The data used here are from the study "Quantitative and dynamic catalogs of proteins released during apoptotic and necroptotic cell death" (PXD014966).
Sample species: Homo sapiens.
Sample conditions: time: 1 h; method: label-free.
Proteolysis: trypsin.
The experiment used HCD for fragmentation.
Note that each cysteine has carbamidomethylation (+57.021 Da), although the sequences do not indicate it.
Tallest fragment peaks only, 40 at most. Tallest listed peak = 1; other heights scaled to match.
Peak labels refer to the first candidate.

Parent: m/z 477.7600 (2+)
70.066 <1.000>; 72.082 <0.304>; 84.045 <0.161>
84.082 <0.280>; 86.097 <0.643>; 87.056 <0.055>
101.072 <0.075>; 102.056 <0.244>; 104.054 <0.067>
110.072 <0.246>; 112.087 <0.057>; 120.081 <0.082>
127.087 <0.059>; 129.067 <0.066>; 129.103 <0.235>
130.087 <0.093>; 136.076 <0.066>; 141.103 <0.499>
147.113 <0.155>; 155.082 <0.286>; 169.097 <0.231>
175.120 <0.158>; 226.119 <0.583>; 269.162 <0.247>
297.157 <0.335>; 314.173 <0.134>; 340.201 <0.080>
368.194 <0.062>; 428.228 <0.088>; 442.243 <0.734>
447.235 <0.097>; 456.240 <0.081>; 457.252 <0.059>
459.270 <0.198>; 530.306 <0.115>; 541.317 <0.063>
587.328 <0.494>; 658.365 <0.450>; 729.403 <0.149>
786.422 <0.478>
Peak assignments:
immonium P	70.066
immonium V	72.082
internal-AG-CO	101.072
immonium R-NH3	112.087
internal-AG	129.067
a2	141.103
b2	169.097
y1	175.120
b3	226.119
a4	269.162
b4	297.157
a5	340.201
b5	368.194
y6	530.306
y7	587.328
y8	658.365
y9	729.403
y10	786.422
ID: PAGAAGGGVAAR
Confidence: 0.90
Mods: none; Formula: C39H67N15O13; Calculated monoisotopic mass: 953.5043 Da; Precursor error: +1.2 ppm; Precursor neutral mass: 953.505 Da